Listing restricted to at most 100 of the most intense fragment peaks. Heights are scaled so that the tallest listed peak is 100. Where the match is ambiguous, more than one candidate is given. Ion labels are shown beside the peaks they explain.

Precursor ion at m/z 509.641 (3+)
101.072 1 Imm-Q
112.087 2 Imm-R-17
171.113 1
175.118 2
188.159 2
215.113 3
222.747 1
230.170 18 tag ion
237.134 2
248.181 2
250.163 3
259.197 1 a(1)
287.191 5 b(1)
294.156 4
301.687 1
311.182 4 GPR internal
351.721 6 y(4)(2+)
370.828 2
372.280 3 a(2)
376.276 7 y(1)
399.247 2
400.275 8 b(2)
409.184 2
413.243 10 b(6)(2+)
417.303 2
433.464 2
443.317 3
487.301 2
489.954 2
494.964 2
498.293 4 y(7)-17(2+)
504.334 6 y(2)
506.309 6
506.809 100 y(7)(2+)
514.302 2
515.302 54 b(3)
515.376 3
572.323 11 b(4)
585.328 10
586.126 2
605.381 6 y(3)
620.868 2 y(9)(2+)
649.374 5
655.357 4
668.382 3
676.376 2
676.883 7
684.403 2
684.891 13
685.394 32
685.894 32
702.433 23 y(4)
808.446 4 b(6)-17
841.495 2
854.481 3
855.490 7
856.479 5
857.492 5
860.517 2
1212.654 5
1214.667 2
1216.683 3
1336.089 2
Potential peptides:
1. (tmt)-GIDGPRPTQK(tmt) - 99%
Mods: a TMT 6/10/11-plex tag on the N-terminus and a TMT 6/10/11-plex tag on K10 | Calculated mass: 1525.8982 Da | Cleavages seen: 8 of 9 | Species: Gallus gallus | Residues the ladder does not order: P5-R6

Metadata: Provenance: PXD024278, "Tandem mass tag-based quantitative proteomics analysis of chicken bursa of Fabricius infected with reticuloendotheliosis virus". Taxon: Gallus gallus. Recorded for this sample: strain: specific-pathogen-free chicken; material: bursa of Fabricius; fraction: 8. Enzymatic digestion was performed using trypsin. Mass spectrometer Q Exactive Plus, fragmentation HCD.